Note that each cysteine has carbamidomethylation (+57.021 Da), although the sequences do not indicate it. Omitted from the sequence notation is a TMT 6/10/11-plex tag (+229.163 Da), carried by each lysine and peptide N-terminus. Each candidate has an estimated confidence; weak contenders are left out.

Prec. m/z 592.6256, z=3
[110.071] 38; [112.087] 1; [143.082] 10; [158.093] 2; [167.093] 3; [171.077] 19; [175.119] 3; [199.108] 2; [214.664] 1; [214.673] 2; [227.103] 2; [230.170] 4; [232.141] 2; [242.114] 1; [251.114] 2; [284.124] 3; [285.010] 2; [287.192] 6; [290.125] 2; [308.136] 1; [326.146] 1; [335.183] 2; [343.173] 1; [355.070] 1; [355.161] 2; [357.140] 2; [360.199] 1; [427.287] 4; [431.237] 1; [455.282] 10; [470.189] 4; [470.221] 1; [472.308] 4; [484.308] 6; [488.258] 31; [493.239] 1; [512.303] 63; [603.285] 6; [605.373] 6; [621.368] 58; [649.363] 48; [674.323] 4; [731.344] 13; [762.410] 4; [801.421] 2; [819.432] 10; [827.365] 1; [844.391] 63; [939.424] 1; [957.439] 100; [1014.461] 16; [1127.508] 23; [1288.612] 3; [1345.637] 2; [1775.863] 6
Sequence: GPAGHP[+15.9949]GP[+15.9949]P[+15.9949]GADGAQGR, 90%
Theoretical neutral mass: 1774.8550 Da
Precursor error: +0.0 ppm
Bonds covered: 15 of 16
Source protein: Collagen alpha-3(V) chain (COL5A3, P25940)
Taxon: Homo sapiens
Precursor neutral mass: 1774.855 Da
Fragment matches:
175.119	y1
232.141	y2
360.199	y3
431.237	y4
488.258	y5
603.285	y6
674.323	y7
731.344	y8
844.391	y9
957.439	y10
1014.461	y11
1127.508	y12
287.192	b1
455.282	b3
512.303	b4
649.363	b5
762.410	b6
819.432	b7
1288.612	b12
1345.637	b13
158.093	y1-NH3
343.173	y3-NH3
827.365	y9-NH3
939.424	y10-H2O
470.221	y10-H2O²⁺
801.421	b7-H2O
427.287	a3
484.308	a4
621.368	a5
1775.863	parent
143.082	int(P[+15.9949]G-CO)
171.077	int(P[+15.9949]G)
199.108	int(P[+15.9949]P[+15.9949]-CO)
227.103	int(P[+15.9949]P[+15.9949])
242.114	int(P[+15.9949]GA)
251.114	int(HP[+15.9949])
284.124	int(P[+15.9949]GP[+15.9949])
308.136	int(GHP[+15.9949])
355.161	int(P[+15.9949]P[+15.9949]GA)
357.140	int(P[+15.9949]GAD)
470.189	int(P[+15.9949]P[+15.9949]GAD)
110.071	imm(H)
112.087	imm(R-NH3)
230.170	tag ion

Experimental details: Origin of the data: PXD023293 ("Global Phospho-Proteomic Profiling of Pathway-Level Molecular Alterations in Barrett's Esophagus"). The sample was sourced from Homo sapiens. The sample: material: esophageal biopsy; multiplexed: Barrett's esophagus, paired adjacent normal and non-Barrett's control biopsies. Digest: trypsin. MS used: Q Exactive HF-X. Note that fragments of known charge are reported as if singly charged.